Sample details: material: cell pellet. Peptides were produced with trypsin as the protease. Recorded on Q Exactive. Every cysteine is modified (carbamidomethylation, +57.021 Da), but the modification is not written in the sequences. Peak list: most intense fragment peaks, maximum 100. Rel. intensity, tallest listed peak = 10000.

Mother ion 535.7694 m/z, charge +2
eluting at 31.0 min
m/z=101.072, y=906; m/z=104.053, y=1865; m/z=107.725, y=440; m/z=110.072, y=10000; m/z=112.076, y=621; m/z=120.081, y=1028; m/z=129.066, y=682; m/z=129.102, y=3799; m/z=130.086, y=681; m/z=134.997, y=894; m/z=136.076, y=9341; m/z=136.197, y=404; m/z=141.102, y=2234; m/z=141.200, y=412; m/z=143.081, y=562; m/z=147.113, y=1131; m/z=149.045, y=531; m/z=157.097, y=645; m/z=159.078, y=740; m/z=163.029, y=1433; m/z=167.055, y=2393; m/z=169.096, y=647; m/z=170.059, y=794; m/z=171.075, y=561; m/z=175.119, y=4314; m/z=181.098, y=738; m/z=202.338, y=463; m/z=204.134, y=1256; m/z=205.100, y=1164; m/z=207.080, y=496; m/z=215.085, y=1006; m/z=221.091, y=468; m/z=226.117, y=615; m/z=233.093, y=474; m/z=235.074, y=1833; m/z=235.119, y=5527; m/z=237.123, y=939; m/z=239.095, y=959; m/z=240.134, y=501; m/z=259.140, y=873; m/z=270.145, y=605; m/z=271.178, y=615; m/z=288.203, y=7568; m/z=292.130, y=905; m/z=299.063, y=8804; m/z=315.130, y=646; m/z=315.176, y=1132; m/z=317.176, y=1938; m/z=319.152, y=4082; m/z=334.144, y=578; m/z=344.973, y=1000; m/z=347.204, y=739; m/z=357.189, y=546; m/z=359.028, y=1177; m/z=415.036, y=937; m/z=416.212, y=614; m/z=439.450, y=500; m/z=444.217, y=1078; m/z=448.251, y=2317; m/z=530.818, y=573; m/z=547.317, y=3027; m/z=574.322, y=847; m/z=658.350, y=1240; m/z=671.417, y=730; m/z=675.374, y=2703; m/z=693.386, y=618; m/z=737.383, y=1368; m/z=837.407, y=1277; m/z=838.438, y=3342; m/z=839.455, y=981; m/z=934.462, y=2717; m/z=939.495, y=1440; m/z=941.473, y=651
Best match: MTYQVTATR (confidence 0.99)
Modified residues: none
Formula: C45H75N13O15S
Monoisotopic mass: 1069.5226 Da
Explained intensity: 29%
Backbone bonds with an ion: 7 of 8
Neutral mass: 1069.524 Da
Order not shown by the fragments: A7-T8
Identified fragments: 175.119 [y1], 347.204 [y3], 448.251 [y4], 547.317 [y5], 675.374 [y6], 838.438 [y7], 939.495 [y8], 233.093 [b2], 259.140 [y2-NH3], 658.350 [y6-NH3], 215.085 [b2-H2O], 205.100 [a2], 101.072 [imm(Q)], 104.053 [imm(M)], 136.076 [imm(Y)]